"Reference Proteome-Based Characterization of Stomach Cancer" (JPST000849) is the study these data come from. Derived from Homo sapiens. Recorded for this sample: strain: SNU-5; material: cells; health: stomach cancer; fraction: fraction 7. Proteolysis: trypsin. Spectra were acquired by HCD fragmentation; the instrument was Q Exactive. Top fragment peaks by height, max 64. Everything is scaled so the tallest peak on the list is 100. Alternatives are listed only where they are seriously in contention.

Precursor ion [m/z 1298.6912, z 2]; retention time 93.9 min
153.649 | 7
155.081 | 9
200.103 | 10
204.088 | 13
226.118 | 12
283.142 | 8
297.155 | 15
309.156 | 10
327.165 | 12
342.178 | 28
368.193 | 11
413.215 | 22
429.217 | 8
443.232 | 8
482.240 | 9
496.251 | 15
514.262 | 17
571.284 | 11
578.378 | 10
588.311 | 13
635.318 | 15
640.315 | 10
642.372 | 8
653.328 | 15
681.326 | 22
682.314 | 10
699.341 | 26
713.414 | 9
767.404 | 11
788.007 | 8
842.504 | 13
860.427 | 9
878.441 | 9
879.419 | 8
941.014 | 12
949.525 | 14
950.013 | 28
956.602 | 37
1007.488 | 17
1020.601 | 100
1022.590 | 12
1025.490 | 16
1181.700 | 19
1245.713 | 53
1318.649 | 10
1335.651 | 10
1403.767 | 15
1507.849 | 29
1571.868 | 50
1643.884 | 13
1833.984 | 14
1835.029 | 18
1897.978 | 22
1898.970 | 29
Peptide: GAAAAATGQPGTAPAGTPGAPPLAGM[+15.9949]AIVK[+8.0142] (very likely, 90%)
Modified residues: oxidation on M26 and a heavy SILAC label on K30 | Chemical formula: C106[13C]6H186N30[15N]2O36S | Theoretical neutral mass: 2595.3570 Da | Error: +4.2 ppm | Protein: Transcription intermediary factor 1-beta (TRIM28, Q13263) | Location: 525-554 | Protein's organism: Homo sapiens
Peak identities: 155.081 -> int PG, 200.103 -> b3, 226.118 -> int QP, 283.142 -> int GQP, 297.155 -> int APAG, 327.165 -> int PGTA, 342.178 -> b5, 413.215 -> b6, 496.251 -> b7-18, 514.262 -> b7, 571.284 -> b8, 578.378 -> y6-64, 642.372 -> y6, 681.326 -> b9-18, 682.314 -> b9-17, 699.341 -> b9, 713.414 -> y7, 941.014 -> y21-17^2+, 949.525 -> y21^2+, 956.602 -> y10-64, 1007.488 -> b13-18, 1020.601 -> y10, 1025.490 -> b13, 1245.713 -> y13, 1403.767 -> y15, 1571.868 -> y17